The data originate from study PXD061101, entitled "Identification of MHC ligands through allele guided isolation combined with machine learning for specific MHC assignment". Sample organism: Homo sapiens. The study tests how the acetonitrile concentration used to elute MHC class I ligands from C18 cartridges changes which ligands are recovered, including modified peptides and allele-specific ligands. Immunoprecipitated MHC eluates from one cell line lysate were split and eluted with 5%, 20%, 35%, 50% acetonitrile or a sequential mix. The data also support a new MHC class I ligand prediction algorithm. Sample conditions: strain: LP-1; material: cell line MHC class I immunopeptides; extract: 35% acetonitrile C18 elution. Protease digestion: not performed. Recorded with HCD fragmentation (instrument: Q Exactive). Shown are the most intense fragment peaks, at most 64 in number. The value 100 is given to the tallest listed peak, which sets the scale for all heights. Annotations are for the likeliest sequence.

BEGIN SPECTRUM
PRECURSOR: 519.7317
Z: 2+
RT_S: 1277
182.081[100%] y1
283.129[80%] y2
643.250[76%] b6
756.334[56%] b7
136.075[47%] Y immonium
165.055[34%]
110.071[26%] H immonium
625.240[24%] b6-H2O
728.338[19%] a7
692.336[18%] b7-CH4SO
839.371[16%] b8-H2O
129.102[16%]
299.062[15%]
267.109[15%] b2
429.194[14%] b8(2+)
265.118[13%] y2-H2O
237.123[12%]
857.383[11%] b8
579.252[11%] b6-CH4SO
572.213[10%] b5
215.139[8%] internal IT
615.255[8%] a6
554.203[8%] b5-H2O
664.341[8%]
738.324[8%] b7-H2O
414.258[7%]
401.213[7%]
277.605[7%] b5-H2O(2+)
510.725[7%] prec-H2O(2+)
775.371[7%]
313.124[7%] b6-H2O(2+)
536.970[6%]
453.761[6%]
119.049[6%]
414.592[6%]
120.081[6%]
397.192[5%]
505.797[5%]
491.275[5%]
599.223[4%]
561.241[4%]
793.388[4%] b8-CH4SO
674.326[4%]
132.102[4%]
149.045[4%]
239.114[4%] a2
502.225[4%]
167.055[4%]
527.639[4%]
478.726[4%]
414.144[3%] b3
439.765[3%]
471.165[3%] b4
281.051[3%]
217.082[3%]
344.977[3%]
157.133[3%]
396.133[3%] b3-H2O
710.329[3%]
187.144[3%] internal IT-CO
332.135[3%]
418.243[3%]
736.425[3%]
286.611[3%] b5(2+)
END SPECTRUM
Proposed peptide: HEM(+15.99)GTAITY
Confidence: 0.99
Modified residues: oxidation on M3
Elemental formula: C44H67N11O16S
Theoretical neutral mass: 1037.4488 Da
Error: +0.0 ppm
Share of listed intensity explained: 74%
Source protein: Phospholipid-transporting ATPase ID (ATP8B2, P98198)
Location: 540-548
Observed mass: 1037.449 Da
Residues the ladder does not order: H1-E2